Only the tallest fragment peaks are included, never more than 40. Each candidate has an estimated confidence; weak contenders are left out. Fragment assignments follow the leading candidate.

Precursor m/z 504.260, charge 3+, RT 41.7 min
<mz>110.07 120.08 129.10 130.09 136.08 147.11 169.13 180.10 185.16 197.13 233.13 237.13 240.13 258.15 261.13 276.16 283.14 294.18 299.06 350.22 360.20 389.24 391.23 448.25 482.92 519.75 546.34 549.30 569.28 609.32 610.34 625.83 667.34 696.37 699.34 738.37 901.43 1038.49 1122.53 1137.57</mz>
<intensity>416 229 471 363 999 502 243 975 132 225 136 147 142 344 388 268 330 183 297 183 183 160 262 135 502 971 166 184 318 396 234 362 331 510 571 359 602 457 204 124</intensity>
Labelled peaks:
147.11 → y1 +K
276.16 → y2 +E
389.24 → y3 +L
609.32 → y5 +GY
738.37 → y6 +E
901.43 → y7 +Y
1038.49 → y8 +H
519.75 → y8(2+)
569.28 → y9(2+) +V
625.83 → y10(2+) +L
699.34 → y11(2+) +M(+15.99)
261.13 → b2 +LM(+15.99)
610.34 → b5 +LVH
1122.53 → b9
129.10 → y1-H2O
130.09 → y1-NH3
258.15 → y2-H2O
667.34 → y11-CH4SO(2+)
197.13 → b2-CH4SO
546.34 → b5-CH4SO
233.13 → a2
482.92 → prec-CH4SO(3+)
237.13 → int(VH)
350.22 → int(LVH)
360.20 → int(M(+15.99)LV)
110.07 → imm. H
136.08 → imm. Y
Peptide: LM(+15.99)LVHYEGYLEK
Confidence: 99%
Other possibilities: none in contention
Mods: oxidation on M2 | Elemental formula: C70H107N15O20S | Monoisotopic mass: 1509.7538 Da | Intensity explained: 73% | Backbone bonds with an ion: 10 of 11 | From protein: Peptidyl-prolyl cis-trans isomerase FKBP14 (FKBP14, Q9NWM8) | Protein positions: 47-58 | Species: Homo sapiens

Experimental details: Organism(s): Homo sapiens. Peptides were fragmented with HCD.